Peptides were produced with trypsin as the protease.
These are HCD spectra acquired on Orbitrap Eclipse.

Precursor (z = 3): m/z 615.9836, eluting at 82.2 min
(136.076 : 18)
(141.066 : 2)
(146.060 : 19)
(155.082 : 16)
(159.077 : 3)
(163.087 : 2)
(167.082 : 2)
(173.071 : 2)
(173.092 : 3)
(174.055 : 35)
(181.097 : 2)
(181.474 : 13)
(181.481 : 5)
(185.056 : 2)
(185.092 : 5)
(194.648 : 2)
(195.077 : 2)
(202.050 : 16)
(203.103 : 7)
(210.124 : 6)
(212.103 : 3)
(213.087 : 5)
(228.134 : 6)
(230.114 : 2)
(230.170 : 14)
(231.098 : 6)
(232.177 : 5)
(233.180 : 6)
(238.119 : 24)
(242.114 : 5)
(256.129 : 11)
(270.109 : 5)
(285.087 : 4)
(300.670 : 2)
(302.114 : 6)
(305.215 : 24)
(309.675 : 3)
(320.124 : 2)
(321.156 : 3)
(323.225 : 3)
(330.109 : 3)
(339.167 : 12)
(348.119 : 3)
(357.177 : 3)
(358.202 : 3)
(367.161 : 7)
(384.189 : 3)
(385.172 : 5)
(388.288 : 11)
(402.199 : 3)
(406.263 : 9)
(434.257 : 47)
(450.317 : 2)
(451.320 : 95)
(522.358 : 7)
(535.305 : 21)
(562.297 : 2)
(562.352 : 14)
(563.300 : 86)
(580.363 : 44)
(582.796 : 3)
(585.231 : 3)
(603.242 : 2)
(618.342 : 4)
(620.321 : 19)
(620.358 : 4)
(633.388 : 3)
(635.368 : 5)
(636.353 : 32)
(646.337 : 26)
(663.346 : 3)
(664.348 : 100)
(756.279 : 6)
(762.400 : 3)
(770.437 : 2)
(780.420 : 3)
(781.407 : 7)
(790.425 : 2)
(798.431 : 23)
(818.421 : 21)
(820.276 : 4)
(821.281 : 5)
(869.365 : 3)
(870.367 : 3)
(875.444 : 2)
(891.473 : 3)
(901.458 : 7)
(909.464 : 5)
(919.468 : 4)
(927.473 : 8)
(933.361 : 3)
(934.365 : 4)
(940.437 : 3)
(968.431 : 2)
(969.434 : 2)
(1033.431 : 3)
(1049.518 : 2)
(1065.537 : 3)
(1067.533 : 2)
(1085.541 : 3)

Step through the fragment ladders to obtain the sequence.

A precursor at m/z 615.9836 with charge 3+ means a neutral mass of 1844.929 Da.

The y ions, taken from the C-terminus, build up from water plus a proton (19.018):
y1 451.320: +432.302 = K(+304.21)
y2 580.363: +129.043 = E
y ion 798.431: +218.068 = a gap that fits A + M(+15.99), or M + S (order open)
y ion 927.473: +129.042 = E
y ion 1085.541: +158.068 = a gap that fits A + S, or G + T (order open)
Last y ion to whole peptide (MH+): 760.40 = a stretch of undetermined residues

b series, read from the N-terminus, beginning at a proton (1.007):
b1 434.257: +433.250 = E with the terminal +304.21
b2 563.300: +129.043 = E
b3 664.348: +101.048 = T
b5 818.421: +154.073 = a gap that fits G + P (order open)
b6 919.468: +101.047 = T

Between the cleavages of b 664.348 and y 1085.541, by the precursor mass: 97.05 = P
Between the cleavages of b 818.421 and y 1085.541, by the precursor mass: 57.02 = G

Result: (tmtpro)-EETPGTE(218.068 Da)EK(tmtpro), incomplete where a mass is shown.

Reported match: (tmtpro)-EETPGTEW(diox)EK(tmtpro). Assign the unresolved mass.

W(diox) accounts for the 218.068 gap (calc. 218.069).
Total: 1844.929 Da calculated, 1844.929 Da from the precursor.

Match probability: 90%
Ion assignments: 664.348 (b3), 451.320 (y1), 563.300 (b2), 434.257 (b1), 580.363 (y2), 636.353 (a3), 646.337 (b3-H2O), 305.215 (tag ion), 238.119 (internal TPG-H2O), 798.431 (y3), 535.305 (a2), 818.421 (b5), 155.082 (internal PG), 562.352 (y2-H2O), 256.129 (internal TPG), 406.263 (a1), 927.473 (y4), 781.407 (y3-NH3), 901.458 (b6-H2O), 203.103 (internal ET-CO), 231.098 (internal ET), 909.464 (y4-H2O), 213.087 (internal ET-H2O), 385.172 (internal ETPG), 919.468 (b6), 330.109 (internal EW(diox)-H2O), 1085.541 (y6), 348.119 (internal EW(diox)), 582.796 (y7-H2O 2+), 159.077 (internal GT), 357.177 (internal TPGT), 780.420 (y3-H2O), 891.473 (a6), 603.242 (internal PGTEW(diox)), 320.124 (internal EW(diox)-CO), 790.425 (a5), 1067.533 (y6-H2O), 141.066 (internal GT-H2O)